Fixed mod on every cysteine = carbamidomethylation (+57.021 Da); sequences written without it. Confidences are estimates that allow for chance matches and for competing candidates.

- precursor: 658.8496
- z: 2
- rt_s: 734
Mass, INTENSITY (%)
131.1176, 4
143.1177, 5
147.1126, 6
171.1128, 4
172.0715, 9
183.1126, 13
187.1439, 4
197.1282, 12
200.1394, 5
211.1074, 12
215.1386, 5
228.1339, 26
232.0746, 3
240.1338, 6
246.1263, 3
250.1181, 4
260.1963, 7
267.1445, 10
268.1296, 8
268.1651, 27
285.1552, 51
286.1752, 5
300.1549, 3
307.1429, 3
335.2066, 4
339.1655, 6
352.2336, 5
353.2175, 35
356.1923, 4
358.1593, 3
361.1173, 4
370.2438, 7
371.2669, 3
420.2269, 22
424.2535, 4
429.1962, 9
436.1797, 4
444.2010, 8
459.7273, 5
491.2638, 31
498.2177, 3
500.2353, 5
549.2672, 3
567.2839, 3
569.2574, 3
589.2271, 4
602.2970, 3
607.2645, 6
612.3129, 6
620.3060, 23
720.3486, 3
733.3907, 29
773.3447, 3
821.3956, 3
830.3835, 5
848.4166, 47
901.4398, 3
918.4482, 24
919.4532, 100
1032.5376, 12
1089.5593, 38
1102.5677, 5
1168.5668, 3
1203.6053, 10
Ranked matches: {"LNGLADLEACIK": "near certain, 99%"}
Modified residues: only the fixed ones
Formula: C56H97N15O19S
Calculated mass: 1315.6806 Da
Error: +3.1 ppm
Backbone bonds with an ion: 11 of 11
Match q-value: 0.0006
Precursor neutral mass: 1315.685 Da
Peaks accounted for:
143.1177,int GL-CO
147.1126,y1
171.1128,int GL
172.0715,int NG
200.1394,a2
211.1074,b2-NH3
228.1339,b2
232.0746,int AC
260.1963,y2
267.1445,b3-H2O
268.1296,b3-NH3
285.1552,b3
300.1549,int LAD
356.1923,int NGLA
358.1593,int DLE
361.1173,int EAC
420.2269,y3
429.1962,int ADLE
491.2638,y4
620.3060,y5
733.3907,y6
848.4166,y7
901.4398,y8-H2O
919.4532,y8
1032.5376,y9
1089.5593,y10
1203.6053,y11

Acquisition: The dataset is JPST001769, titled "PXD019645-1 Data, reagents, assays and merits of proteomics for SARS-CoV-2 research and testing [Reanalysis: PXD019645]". enzyme=trypsin. MS instrument: Orbitrap Fusion Lumos.